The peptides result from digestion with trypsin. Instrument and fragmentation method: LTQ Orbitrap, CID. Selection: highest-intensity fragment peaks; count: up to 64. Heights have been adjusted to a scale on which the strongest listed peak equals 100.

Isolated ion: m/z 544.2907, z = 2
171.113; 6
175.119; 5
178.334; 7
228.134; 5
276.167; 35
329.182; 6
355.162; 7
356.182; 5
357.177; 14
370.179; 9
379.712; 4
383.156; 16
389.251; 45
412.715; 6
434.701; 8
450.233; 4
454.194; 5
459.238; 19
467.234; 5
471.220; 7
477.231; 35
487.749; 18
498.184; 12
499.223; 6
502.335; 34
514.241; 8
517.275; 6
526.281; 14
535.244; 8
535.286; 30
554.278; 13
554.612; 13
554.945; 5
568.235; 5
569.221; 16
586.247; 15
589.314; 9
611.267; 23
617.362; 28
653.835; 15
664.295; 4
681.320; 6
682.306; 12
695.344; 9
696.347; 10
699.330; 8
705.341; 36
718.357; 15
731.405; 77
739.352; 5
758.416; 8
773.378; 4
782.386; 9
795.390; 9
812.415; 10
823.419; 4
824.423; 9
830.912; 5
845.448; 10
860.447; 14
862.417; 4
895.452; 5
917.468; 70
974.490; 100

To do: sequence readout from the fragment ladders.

For precursor m/z 544.2907 and charge 2+: neutral mass 1086.567 Da.

y ladder, starting at 19.018 for water plus a proton, read from the C-terminus:
y1 175.119: +156.101 = R
y2 276.167: +101.048 = T
y3 389.251: +113.084 = L/I
y4 502.335: +113.084 = L/I
y5 617.362: +115.027 = D
y6 731.405: +114.043 = N
y7 860.447: +129.042 = E
y8 917.468: +57.021 = G
y9 974.490: +57.022 = G
MH+ minus the last y ion: 113.08 = L/I

From a start of one proton (1.007), the b ions read from the N-terminal end:
b2 171.113: +170.106 = a gap (could be A + V, or G + L/I, in either order)
b3 228.134: +57.021 = G
b4 357.177: +129.043 = E
b5 471.220: +114.043 = N
b6 586.247: +115.027 = D
b7 699.330: +113.083 = L/I
b8 812.415: +113.085 = L/I
Subtracting water and the last b ion from MH+: 257.15 = a gap (could be E + K, or R + T, in either order)

Sequence matched: IGGENDLLTR (theoretical mass 1086.567 Da). These steps cannot tell L from I.

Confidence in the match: high, 99%
Peak assignments: 175.119 is y1, 276.167 is y2, 389.251 is y3, 502.335 is y4, 617.362 is y5, 731.405 is y6, 860.447 is y7, 917.468 is y8, 459.238 is y8 2+, 974.490 is y9, 487.749 is y9 2+, 171.113 is b2, 228.134 is b3, 357.177 is b4, 471.220 is b5, 586.247 is b6, 699.330 is b7, 812.415 is b8, 450.233 is y8-H2O 2+, 454.194 is b5-NH3, 568.235 is b6-H2O, 569.221 is b6-NH3, 681.320 is b7-H2O, 682.306 is b7-NH3, 795.390 is b8-NH3, 895.452 is b9-H2O, 329.182 is a4, 535.286 is precursor-H2O 2+